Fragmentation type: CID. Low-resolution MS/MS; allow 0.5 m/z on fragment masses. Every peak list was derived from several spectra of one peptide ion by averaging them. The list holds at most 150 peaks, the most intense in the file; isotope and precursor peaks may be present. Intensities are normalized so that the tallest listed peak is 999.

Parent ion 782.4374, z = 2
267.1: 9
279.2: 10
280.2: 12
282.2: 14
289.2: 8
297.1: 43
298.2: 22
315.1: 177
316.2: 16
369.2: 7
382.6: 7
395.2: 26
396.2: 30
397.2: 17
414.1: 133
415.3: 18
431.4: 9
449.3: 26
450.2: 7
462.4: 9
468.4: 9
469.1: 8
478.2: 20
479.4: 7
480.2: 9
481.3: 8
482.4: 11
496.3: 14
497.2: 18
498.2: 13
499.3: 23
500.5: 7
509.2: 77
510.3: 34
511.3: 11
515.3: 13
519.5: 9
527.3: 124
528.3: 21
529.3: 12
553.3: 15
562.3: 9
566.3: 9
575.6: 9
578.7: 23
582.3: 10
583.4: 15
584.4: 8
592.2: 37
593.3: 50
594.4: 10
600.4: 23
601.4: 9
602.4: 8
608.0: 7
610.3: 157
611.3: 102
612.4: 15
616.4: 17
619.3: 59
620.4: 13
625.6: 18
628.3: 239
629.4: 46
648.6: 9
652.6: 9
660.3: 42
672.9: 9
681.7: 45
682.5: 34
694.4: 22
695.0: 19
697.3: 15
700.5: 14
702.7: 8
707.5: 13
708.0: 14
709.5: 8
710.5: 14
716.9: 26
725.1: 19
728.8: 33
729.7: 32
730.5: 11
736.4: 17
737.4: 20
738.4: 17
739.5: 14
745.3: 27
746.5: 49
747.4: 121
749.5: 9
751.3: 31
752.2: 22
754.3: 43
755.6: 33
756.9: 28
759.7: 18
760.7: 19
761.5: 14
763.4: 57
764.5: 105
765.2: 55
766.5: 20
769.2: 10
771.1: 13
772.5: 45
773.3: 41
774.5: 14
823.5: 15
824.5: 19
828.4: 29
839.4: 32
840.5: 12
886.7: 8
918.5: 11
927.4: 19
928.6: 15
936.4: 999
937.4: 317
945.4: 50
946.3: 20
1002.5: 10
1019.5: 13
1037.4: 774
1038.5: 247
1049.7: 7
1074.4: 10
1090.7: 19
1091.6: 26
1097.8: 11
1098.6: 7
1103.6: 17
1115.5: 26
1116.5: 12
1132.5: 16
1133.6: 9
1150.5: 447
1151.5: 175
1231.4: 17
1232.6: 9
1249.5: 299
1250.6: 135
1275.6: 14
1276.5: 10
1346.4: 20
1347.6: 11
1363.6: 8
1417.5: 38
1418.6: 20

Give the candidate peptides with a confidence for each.
GQEVLTRVKQFMK
Conf.: 0.98

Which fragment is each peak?
936.4	y7
1037.4	y8
1150.5	y9
1249.5	y10
315.1	b3
414.1	b4
527.3	b5
628.3	b6
1417.5	b12
763.4	y6-NH3
297.1	b3-H2O
396.2	b4-H2O
509.2	b5-H2O
610.3	b6-H2O
499.3	a5
415.3	b4 M+1
528.3	b5 M+1
629.4	b6 M+1
937.4	y7 M+1
1038.5	y8 M+1
1151.5	y9 M+1
1250.6	y10 M+1
1418.6	b12 M+1

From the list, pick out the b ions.
b3, b4, b5, b6 and b12.